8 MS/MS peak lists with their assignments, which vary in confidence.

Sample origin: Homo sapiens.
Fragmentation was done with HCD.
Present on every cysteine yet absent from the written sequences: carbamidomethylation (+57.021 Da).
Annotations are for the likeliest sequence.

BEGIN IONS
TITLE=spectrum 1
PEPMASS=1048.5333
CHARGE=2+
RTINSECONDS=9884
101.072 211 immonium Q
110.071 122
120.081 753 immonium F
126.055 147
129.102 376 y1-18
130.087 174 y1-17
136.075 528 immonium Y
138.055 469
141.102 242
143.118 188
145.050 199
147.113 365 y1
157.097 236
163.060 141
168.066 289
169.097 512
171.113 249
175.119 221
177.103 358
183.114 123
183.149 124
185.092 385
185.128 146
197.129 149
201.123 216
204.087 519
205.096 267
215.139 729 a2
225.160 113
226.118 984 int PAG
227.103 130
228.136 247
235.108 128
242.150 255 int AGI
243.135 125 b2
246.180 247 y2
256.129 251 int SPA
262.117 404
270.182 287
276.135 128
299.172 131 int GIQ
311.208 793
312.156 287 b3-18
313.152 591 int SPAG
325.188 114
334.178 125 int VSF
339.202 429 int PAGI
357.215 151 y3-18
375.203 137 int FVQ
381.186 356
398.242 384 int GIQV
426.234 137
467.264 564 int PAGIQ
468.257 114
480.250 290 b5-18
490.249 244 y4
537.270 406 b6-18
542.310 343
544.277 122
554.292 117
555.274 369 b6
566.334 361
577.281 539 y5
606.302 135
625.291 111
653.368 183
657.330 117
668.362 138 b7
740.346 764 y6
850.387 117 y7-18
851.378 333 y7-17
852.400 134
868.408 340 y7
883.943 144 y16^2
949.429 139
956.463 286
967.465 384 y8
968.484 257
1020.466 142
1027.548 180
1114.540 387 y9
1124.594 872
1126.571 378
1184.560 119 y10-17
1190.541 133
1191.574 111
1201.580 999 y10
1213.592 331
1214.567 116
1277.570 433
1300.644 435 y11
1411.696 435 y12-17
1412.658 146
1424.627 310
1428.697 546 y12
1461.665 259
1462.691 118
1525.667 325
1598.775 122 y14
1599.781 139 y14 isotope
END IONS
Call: EISPAGIQVSFVQYSDEVK
Confidence: 99%
Source protein: Collagen alpha-1(XII) chain (COL12A1, Q99715)
Protein's organism: Homo sapiens

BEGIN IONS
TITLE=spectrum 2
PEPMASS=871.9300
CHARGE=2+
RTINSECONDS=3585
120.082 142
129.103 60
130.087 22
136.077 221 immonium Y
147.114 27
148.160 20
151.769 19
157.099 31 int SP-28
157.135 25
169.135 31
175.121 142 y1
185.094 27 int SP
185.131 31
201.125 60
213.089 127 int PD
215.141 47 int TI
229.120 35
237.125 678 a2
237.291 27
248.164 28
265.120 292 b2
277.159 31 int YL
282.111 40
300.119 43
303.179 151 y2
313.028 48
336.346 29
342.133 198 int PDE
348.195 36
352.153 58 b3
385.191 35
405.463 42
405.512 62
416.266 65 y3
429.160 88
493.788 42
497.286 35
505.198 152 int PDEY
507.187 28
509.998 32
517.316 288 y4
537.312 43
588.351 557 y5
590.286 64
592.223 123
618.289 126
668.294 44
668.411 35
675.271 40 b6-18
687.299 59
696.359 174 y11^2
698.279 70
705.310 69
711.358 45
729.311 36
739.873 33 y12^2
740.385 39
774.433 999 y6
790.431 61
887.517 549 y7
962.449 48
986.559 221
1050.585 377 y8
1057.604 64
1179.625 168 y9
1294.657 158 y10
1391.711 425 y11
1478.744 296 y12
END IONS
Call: TYSPDEYLWATIQR
Confidence: 99%
Source protein: Beta-1,3-galactosyl-O-glycosyl-glycoprotein beta-1,6-N-acetylglucosaminyltransferase (GCNT1, Q02742)
Protein's organism: Homo sapiens

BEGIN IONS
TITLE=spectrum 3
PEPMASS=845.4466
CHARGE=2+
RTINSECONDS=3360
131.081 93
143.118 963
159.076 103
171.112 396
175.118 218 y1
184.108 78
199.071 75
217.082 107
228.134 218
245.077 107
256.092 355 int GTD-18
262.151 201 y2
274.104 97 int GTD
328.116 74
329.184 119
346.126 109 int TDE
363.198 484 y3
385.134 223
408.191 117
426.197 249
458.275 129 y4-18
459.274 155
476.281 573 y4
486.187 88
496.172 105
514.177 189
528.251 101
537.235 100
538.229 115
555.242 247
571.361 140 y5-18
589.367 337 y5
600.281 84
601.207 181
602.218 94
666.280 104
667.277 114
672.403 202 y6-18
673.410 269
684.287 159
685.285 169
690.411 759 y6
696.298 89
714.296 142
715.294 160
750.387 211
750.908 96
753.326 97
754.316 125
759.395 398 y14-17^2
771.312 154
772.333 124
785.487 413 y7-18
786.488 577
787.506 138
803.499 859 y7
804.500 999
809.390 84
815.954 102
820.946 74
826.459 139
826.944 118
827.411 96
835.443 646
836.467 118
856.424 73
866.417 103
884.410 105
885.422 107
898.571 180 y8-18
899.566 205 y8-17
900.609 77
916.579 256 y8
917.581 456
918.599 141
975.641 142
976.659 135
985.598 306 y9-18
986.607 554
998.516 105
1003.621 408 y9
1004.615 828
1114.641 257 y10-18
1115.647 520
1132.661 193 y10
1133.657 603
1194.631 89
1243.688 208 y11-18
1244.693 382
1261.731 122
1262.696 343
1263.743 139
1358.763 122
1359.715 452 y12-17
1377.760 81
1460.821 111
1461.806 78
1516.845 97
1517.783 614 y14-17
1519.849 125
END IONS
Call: (ac)-LGTDEESILTLLTSR
Confidence: 99%
Source protein: Annexin A5 (ANXA5, P08758)
Protein's organism: Homo sapiens

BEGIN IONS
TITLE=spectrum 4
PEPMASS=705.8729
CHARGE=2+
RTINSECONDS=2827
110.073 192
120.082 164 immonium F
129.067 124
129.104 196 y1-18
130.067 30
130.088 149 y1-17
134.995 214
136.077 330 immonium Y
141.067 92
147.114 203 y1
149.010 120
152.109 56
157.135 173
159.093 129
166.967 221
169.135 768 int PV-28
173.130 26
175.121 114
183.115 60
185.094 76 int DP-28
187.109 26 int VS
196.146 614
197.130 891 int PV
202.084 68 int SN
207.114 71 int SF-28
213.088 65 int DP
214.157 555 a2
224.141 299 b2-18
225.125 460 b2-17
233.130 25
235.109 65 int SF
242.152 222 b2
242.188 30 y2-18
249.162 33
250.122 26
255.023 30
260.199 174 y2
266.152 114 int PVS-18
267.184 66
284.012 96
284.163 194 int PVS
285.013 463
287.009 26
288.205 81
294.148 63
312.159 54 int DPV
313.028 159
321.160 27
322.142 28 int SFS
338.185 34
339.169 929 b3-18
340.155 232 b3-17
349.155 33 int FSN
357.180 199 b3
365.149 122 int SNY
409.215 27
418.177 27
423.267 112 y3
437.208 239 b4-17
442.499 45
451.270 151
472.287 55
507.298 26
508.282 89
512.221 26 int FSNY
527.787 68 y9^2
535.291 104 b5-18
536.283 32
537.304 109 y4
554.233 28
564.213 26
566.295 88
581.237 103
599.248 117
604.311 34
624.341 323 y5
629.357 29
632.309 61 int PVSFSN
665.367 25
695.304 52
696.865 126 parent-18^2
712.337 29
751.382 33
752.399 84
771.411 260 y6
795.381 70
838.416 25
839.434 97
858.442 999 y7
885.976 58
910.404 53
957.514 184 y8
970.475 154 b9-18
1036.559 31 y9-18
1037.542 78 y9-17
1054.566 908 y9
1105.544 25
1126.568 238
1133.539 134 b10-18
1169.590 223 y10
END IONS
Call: QLDPVSFSNYLK
Confidence: 99%
Source protein: Protein MEMO1 (MEMO1, Q9Y316)
Protein's organism: Homo sapiens

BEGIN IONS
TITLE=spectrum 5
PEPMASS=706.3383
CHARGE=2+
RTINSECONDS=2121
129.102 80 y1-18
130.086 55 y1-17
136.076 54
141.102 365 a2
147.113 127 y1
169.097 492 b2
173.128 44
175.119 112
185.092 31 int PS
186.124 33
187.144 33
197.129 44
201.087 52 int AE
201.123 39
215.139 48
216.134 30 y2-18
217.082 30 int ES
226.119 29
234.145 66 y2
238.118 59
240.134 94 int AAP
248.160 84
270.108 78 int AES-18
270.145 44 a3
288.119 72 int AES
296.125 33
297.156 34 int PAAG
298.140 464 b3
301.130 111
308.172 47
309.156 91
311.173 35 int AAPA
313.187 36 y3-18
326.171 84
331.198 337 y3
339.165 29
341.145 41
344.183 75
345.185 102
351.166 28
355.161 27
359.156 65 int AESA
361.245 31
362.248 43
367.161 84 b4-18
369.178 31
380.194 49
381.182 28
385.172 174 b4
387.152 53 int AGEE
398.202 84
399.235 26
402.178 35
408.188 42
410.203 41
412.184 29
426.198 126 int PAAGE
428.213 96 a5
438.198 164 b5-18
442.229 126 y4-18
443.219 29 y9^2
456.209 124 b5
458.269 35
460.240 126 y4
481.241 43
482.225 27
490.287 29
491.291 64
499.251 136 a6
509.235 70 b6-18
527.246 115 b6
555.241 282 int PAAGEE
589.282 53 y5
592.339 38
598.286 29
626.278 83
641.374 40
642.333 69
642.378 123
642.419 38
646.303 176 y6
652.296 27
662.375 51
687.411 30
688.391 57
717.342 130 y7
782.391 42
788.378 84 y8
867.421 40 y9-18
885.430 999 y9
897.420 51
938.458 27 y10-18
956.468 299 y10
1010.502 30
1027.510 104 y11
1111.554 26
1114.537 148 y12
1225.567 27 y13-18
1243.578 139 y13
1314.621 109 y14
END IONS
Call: PAESAAPAAGEEPSK
Confidence: 99%
Source protein: Brain acid soluble protein 1 (BASP1, P80723)
Protein's organism: Homo sapiens

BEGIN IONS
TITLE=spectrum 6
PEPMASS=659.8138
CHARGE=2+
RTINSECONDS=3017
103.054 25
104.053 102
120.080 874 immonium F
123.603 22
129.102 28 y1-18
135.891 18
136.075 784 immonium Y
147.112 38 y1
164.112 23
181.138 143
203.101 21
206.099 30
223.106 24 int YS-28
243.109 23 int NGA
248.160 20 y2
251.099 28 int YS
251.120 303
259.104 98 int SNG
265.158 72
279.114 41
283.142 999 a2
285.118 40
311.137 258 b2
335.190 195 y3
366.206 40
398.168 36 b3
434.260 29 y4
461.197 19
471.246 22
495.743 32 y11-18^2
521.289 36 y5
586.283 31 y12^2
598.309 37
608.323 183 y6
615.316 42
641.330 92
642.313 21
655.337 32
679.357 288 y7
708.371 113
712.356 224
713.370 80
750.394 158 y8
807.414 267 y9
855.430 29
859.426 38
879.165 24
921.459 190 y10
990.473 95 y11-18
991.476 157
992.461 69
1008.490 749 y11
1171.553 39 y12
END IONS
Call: FYSNGAASSVSTK
Confidence: 99%
Source protein: Replication factor C subunit 1 (RFC1, P35251)
Protein's organism: Homo sapiens

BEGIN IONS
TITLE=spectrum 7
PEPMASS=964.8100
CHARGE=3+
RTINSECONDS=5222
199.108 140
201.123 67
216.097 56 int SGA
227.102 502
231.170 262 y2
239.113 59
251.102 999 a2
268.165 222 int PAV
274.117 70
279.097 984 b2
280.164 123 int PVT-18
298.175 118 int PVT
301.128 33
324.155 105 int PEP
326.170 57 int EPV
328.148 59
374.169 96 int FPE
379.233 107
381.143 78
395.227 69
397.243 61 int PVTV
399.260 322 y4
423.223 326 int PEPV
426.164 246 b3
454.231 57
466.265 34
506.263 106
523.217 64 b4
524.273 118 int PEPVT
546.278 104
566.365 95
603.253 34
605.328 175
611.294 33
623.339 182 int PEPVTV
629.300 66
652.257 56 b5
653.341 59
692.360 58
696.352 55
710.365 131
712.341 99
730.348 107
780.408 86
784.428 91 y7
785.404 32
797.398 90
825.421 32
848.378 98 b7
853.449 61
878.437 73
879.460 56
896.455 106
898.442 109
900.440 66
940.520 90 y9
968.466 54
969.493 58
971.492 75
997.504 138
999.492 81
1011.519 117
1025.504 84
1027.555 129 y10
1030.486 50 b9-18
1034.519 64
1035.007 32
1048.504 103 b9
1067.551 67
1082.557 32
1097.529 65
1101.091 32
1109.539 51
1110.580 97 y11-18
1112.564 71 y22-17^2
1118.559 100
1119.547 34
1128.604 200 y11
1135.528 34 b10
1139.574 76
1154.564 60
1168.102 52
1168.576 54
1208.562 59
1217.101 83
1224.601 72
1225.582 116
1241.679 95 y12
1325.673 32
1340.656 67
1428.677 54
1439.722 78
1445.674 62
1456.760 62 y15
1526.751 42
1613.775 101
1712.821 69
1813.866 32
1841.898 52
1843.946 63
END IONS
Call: DYFPEPVTVSWN(deam)SGALTSGVHTFPAVL
Confidence: 70%
Could also be: DYFPEPVTVSWNSGALTSGVHTFPAVL via the M+1 peak (prob. 25%)
A deamidated peptide is hard to tell from a heavier isotope of the unmodified one.

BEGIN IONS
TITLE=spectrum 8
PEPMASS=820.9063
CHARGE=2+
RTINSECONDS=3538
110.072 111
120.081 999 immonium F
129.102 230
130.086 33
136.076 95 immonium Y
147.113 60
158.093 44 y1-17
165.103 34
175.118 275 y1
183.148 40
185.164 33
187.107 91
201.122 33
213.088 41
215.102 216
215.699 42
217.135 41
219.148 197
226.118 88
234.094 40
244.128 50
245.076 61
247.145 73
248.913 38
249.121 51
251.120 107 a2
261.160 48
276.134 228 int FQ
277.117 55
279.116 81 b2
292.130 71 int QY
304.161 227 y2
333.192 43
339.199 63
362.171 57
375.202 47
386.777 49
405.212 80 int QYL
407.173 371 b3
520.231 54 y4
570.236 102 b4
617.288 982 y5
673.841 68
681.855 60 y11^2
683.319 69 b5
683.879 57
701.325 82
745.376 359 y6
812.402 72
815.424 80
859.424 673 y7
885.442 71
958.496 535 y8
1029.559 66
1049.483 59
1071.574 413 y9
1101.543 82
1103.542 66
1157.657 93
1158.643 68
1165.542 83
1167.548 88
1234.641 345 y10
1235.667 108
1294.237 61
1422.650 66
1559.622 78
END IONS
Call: MFQYLVNKPSEER
Confidence: 99%
Source protein: Ribonucleoside-diphosphate reductase subunit M2 B (RRM2B, Q7LG56)
Protein's organism: Homo sapiens